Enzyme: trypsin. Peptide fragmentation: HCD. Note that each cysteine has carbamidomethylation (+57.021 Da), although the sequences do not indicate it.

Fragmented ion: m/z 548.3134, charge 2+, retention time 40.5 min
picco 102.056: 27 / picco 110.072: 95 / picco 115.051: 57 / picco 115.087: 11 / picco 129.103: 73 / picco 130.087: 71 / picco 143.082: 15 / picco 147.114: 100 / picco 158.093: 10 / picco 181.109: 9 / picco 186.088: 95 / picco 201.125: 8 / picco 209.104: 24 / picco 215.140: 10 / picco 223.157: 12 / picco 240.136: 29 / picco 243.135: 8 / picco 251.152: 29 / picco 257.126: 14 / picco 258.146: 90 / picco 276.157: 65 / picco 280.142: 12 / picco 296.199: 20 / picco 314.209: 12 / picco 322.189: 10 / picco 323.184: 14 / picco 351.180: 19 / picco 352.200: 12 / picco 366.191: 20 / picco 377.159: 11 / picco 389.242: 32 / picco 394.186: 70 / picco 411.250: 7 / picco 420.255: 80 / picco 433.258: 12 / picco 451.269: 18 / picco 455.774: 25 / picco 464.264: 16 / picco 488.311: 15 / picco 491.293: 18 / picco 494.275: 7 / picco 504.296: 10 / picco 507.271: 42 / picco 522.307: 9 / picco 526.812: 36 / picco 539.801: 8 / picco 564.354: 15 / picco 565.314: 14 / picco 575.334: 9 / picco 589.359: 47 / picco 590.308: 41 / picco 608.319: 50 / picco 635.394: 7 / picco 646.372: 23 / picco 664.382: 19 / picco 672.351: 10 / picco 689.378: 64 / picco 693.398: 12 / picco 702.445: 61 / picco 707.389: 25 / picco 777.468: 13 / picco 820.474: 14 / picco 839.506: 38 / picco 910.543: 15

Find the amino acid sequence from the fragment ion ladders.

With a charge of 2+, the precursor at m/z 548.3134 amounts to 1094.612 Da as a neutral molecule.

The y ladder begins at 19.018 (water plus a proton) and is read from the C-terminus:
y1 147.114: +128.096 = K
y2 276.157: +129.043 = E
y3 389.242: +113.085 = L/I
y4 488.311: +99.069 = V
y5 589.359: +101.048 = T
y6 702.445: +113.086 = L/I
y7 839.506: +137.061 = H
y8 910.543: +71.037 = A
MH+ - last y ion: 185.08 = a gap that fits A + N, or G + Q (order open)

Series: b; read from: N-terminus; start: a proton (1.007):
b 115.051: +114.044 = a mass that would fit N, or G + G
b 186.088: +71.037 = A
b 257.126: +71.038 = A
b 394.186: +137.060 = H
b 507.271: +113.085 = L/I
b 608.319: +101.048 = T
b 707.389: +99.070 = V
b 820.474: +113.085 = L/I
From: last b ion; to: whole peptide (MH+ - H2O); difference: 257.13 = a gap that fits A + W, or E + K, or R + T (order open)

The steps fix <114.044>AAHLTVLEK, where a mass stands for residues that they leave open. Read L as L or I.

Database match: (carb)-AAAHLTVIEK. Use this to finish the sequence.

114.044: (carb)-A, 114.043 by calculation
Calculated mass 1094.608 Da; observed 1094.612 Da.

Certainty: 0.99
Annotated peaks:
- 147.114: y1
- 276.157: y2
- 389.242: y3
- 488.311: y4
- 589.359: y5
- 702.445: y6
- 839.506: y7
- 420.255: y7(2+)
- 910.543: y8
- 455.774: y8(2+)
- 491.293: y9(2+)
- 115.051: b1
- 186.088: b2
- 257.126: b3
- 394.186: b4
- 507.271: b5
- 608.319: b6
- 707.389: b7
- 820.474: b8
- 129.103: y1-H2O
- 130.087: y1-NH3
- 258.146: y2-H2O
- 411.250: y7-H2O(2+)
- 590.308: b6-H2O
- 689.378: b7-H2O
- 158.093: a2
- 366.191: a4
- 539.801: precursor-NH3(2+)
- 115.087: int AA-CO
- 143.082: int AA
- 181.109: int AH-CO
- 201.125: int TV
- 209.104: int AH
- 215.140: int LT
- 223.157: int HL-CO
- 243.135: int IE
- 251.152: int HL
- 280.142: int AAH
- 296.199: int LTV-H2O
- 314.209: int LTV
- 322.189: int AHL
- 352.200: int HLT
- 451.269: int HLTV
- 102.056: immonium E
- 110.072: immonium H